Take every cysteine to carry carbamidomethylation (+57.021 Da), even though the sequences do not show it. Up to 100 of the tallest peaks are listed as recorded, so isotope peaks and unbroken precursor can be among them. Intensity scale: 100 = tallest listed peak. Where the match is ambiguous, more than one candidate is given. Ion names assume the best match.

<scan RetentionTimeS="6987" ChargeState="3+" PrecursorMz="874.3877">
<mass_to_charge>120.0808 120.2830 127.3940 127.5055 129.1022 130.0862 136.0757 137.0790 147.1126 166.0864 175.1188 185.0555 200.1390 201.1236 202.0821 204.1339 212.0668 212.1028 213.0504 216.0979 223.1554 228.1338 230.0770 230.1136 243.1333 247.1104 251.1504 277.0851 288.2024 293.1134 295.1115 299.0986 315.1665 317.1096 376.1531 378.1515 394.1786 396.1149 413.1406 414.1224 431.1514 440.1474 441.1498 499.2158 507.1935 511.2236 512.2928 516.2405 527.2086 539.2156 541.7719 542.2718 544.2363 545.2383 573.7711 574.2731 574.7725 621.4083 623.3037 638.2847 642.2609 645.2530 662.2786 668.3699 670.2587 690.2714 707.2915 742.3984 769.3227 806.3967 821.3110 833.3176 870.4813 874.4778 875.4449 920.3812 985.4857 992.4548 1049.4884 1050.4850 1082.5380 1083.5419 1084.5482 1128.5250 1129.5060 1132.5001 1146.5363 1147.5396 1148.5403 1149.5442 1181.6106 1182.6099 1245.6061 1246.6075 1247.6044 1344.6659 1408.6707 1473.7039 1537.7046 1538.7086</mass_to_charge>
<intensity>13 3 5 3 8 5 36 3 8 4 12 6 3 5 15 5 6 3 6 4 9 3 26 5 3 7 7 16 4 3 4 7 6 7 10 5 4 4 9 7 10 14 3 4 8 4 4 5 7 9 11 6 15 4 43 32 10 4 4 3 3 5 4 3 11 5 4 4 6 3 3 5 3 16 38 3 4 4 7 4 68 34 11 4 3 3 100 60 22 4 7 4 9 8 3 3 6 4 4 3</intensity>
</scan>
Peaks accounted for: y1 (175.1188), y2 (288.2024), y4 (512.2928), y6 (806.3967), y8 (992.4548), y9 (1049.4884), y10 (1146.5363), y10²⁺ (573.7711), y11 (1245.6061), y11²⁺ (623.3037), y12 (1408.6707), y13 (1537.7046), b2 (230.0770), b3 (317.1096), b4 (431.1514), b5 (544.2363), b6 (707.2915), y6-CH4SO (742.3984), y9-CH4SO (985.4857), y9-H2O²⁺ (516.2405), y10-CH4SO (1082.5380), y10-H2O (1128.5250), y10-NH3 (1129.5060), y10-CH4SO²⁺ (541.7719), y11-CH4SO (1181.6106), y12-CH4SO (1344.6659), y13-CH4SO (1473.7039), b2-H2O (212.0668), b2-NH3 (213.0504), b3-H2O (299.0986), b4-H2O (413.1406), b4-NH3 (414.1224), b5-NH3 (527.2086), b6-NH3 (690.2714), b7-NH3 (821.3110), b8-NH3 (920.3812), a2 (202.0821), internal NL-CO (200.1390), internal PGG (212.1028), internal HL-CO (223.1554), internal NL (228.1338), internal VM(+15.99) (247.1104), internal HL (251.1504), internal M(+15.99)E (277.0851), internal EY (293.1134), internal YM (295.1115), internal SNL (315.1665), internal VM(+15.99)E (376.1531), internal MVM(+15.99) (378.1515), internal YMV (394.1786), internal M(+15.99)EY (440.1474), internal MVM(+15.99)E (507.1935), internal VM(+15.99)EY (539.2156), imm. F (120.0808), imm. Y (136.0757), imm. Y+i (137.0790), internal M(+15.99)EY+i (441.1498), y10-CH4SO²⁺+i (542.2718), b5+i (545.2383), y10²⁺+i (574.2731), y10²⁺+2i (574.7725), y9+i (1050.4850), y10-CH4SO+i (1083.5419), y10-CH4SO+2i (1084.5482), y10+i (1147.5396), y10+2i (1148.5403), y10+3i (1149.5442), y11-CH4SO+i (1182.6099), y11+i (1246.6075), y11+2i (1247.6044), y13+i (1538.7086)
Candidate: DNSNLYMVM(+15.99)EYVPGGEM(+15.99)FSHLR [0.95]
Monoisotopic mass: 2620.1396 Da
Share of listed intensity explained: 82%
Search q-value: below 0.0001
Measured neutral mass: 2620.141 Da
Residues the ladder does not order: D1-N2, M7-M9, G15-E16, M17-F18, S19-H20

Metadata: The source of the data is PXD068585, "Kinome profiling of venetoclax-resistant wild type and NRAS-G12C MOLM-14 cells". Sample source (organism): Homo sapiens. Recorded for this sample: strain: MOLM-14; material: cells; genotype: NRAS G12C; extract: multiplexed kinase inhibitor bead enrichment. The digestion used trypsin. These are HCD spectra acquired on Q Exactive HF.